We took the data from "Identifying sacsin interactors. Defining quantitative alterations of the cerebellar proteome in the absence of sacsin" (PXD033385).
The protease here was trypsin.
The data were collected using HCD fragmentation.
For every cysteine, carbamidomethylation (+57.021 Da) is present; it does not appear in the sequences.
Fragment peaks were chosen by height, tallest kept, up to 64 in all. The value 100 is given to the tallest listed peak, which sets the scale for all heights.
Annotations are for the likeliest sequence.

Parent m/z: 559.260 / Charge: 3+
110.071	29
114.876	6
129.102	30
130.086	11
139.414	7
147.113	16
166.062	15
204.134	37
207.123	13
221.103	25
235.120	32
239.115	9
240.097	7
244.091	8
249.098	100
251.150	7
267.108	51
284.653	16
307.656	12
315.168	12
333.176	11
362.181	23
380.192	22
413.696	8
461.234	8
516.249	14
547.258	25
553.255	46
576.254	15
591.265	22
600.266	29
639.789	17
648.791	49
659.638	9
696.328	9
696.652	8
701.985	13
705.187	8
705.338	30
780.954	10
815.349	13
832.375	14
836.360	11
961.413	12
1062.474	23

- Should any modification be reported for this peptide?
  Negative.

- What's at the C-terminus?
  K (lysine).

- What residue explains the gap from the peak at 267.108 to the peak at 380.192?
  Here the gap is 113.084, a match for leucine or isoleucine (L/I) with its residue mass of 113.084.

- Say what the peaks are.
  y1 +K at 147.113, y2 +G at 204.134, y3 +E at 333.176, y4 +Q at 461.234, y5 +D at 576.254, y7 +QQ at 832.375, y8 +E at 961.413, y9 +T at 1062.474, y10++ +H at 600.266, y11++ +P at 648.791, y12++ +I at 705.338, y13+++ +H at 516.249, b2 +EH at 267.108, b3 +I at 380.192, b5++ +PH at 307.656, y1-H2O at 129.102, y1-NH3 at 130.086, y3-H2O at 315.168, y7-NH3 at 815.349, y10-H2O++ at 591.265, y11-H2O++ at 639.789, y12-H2O++ at 696.328, b2-H2O at 249.098, b3-H2O at 362.181, b7-H2O++ at 413.696, a2 at 239.115, prec-H2O+++ at 553.255, internal-PH-CO at 207.123, internal-PH at 235.120, internal-QD at 244.091, internal-HI at 251.150, immonium H at 110.071

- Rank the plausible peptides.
  EHIPHTEQQDQEGK [99%]